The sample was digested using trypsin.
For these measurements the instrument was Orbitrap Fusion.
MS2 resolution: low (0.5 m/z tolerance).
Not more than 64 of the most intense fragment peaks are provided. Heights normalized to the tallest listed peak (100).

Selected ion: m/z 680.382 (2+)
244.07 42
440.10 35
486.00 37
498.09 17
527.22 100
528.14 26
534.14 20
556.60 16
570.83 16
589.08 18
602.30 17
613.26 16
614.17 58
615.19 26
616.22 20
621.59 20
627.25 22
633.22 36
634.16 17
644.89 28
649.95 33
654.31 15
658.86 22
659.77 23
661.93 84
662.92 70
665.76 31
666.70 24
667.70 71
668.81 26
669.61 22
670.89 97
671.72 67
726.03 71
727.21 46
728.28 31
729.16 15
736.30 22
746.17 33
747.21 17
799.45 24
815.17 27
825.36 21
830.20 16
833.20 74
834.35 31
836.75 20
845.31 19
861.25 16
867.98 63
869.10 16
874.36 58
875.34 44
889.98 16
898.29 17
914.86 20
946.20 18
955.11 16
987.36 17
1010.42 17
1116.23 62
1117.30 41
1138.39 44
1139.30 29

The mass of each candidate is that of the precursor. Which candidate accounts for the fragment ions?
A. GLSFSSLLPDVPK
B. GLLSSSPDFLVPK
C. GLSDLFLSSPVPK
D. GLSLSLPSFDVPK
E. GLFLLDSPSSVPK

The answer is C. Matched ions (b and y): 4 for A, 3 for B, 12 for C, 3 for D and 5 for E.

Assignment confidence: firm, 99%
Interpreted peaks: {"244.07": "y2", "440.10": "y4", "486.00": "b5", "527.22": "y5", "528.14": "y5+i", "614.17": "y6", "633.22": "b6", "634.16": "b6+i", "670.89": "parent-H2O(2+)", "746.17": "b7", "747.21": "b7+i", "815.17": "b8-H2O", "833.20": "b8", "834.35": "b8+i", "874.36": "y8", "987.36": "y9", "1116.23": "b11", "1117.30": "b11+i"}